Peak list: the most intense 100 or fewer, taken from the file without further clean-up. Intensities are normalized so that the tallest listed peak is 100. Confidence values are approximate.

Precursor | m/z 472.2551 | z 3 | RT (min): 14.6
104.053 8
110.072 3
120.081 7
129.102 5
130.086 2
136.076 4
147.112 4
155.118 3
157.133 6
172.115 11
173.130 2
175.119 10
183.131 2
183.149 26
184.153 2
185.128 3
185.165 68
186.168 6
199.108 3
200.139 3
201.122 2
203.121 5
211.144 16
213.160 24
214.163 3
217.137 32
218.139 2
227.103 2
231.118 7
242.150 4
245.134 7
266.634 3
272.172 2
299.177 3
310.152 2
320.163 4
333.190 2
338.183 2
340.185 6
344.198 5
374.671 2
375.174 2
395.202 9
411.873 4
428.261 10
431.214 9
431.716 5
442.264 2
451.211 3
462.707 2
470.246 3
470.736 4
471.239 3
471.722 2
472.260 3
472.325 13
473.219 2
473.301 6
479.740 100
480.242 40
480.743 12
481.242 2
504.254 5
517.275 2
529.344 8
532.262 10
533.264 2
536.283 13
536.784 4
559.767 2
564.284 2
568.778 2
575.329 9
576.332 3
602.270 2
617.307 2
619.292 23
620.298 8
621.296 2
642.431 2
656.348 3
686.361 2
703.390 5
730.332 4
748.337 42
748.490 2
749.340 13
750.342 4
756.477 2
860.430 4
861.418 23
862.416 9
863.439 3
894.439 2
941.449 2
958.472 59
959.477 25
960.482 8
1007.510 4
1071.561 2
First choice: LVMLPLESHGYR - 0.99
Elemental formula: C64H103N17O17S
Monoisotopic mass: 1413.7439 Da
Precursor mass error: -0.3 ppm
Bonds covered: 10 of 11
Precursor neutral mass: 1413.743 Da
Order not fixed by the main ion series: L1-V2
Peak assignments:
175.119	y1
338.183	y2
395.202	y3
532.262	y4
266.634	y4++
619.292	y5
310.152	y5++
748.337	y6
374.671	y6++
861.418	y7
431.214	y7++
958.472	y8
479.740	y8++
1071.561	y9
536.283	y9++
213.160	b2
344.198	b3
602.270	y5-NH3
730.332	y6-H2O
941.449	y8-NH3
185.165	a2
183.149	LP-CO internal
203.121	VM-CO internal
211.144	LP internal
217.137	ML-CO internal
231.118	VM internal
245.134	ML internal
340.185	PLE internal
621.296	PLESHG internal
104.053	imm(M)
110.072	imm(H)
136.076	imm(Y)
184.153	LP-CO internal 13C
186.168	a2 13C
214.163	b2 13C
218.139	ML-CO internal 13C
375.174	y6++ 13C
431.716	y7++ 13C
480.242	y8++ 13C
480.743	y8++ 13C2
481.242	y8++ 13C3
533.264	y4 13C
536.784	y9++ 13C
620.298	y5 13C
749.340	y6 13C
750.342	y6 13C2
862.416	y7 13C
959.477	y8 13C
960.482	y8 13C2

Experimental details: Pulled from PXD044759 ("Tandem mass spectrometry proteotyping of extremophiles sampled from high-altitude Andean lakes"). Experimental condition: organism: unclassified Chromatiaceae bacterium; strain: isolate SS13; material: cells. The digesting enzyme was trypsin. MS used: Q Exactive HF.